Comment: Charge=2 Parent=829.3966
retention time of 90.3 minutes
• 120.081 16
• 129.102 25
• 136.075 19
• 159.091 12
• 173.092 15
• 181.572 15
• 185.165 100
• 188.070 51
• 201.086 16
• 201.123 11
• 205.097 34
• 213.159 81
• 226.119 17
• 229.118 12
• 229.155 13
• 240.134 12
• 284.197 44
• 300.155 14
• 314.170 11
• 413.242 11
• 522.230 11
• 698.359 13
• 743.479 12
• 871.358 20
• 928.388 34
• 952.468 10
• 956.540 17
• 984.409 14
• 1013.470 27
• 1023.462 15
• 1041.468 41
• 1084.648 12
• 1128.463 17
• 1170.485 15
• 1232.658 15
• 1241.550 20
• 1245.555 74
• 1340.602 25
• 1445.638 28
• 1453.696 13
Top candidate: VIAEPEGTHSFDGIW (90%)
Modified residues: none; Formula: C76H108N18O24; Share of listed intensity explained: 51%; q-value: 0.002; Termini: one end was not made by the enzyme; Residues whose order the peaks leave open: V1-I2, P5-G13
Assigned peaks: y1 (205.097); y11 (1245.555); y13 (1445.638); b2 (213.159); b3 (284.197); b4 (413.242); b13 (1340.602); b14 (1453.696); a2 (185.165); int. AE-CO (173.092); int. AE (201.086); int. IAE (314.170); int. PEGTH (522.230); F immonium (120.081); W immonium (159.091)

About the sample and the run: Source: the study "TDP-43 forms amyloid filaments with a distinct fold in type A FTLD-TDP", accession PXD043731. The sample derives from Homo sapiens. The study determines cryo-EM structures of assembled TDP-43 filaments from prefrontal cortex of individuals with type A FTLD-TDP. Mass spectrometry of the sarkosyl-insoluble, pronase-treated filament fraction was used to identify post-translational modifications of assembled TDP-43. The two runs are STAGE-tip fractions of chymotryptic digests; there is no control group. Digestion: chymotrypsin. How were the spectra acquired? On Orbitrap Eclipse, using HCD.